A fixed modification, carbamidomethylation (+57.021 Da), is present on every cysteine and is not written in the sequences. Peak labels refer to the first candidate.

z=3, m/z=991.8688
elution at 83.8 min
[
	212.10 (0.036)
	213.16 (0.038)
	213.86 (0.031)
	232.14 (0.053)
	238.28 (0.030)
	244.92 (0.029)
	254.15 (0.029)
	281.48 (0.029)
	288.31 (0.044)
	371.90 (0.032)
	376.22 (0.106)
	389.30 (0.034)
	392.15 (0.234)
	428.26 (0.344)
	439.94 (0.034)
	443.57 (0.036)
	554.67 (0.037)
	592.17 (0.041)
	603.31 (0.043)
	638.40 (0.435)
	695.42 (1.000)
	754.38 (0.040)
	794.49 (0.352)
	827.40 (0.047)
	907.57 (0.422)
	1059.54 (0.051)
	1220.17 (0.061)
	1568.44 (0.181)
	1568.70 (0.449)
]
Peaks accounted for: 212.10 = NP internal, 213.16 = b2, 232.14 = y2, 254.15 = VGP internal, 376.22 = b3, 428.26 = y4, 638.40 = y6, 695.42 = y7, 794.49 = y8, 907.57 = y9
Matches:
1. LVYVSSAYNPSLDQTLDSILVGPIPVGR, strong
Formula: C135H217N33O42
Theoretical neutral mass: 2972.5859 Da
Bonds covered: 8 of 27
Measured neutral mass: 2972.585 Da

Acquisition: Sample origin: Schistosoma mansoni. Recorded for this sample: material: esophageal fragment; time: adult, 45 days after mouse infection. Digestion: trypsin.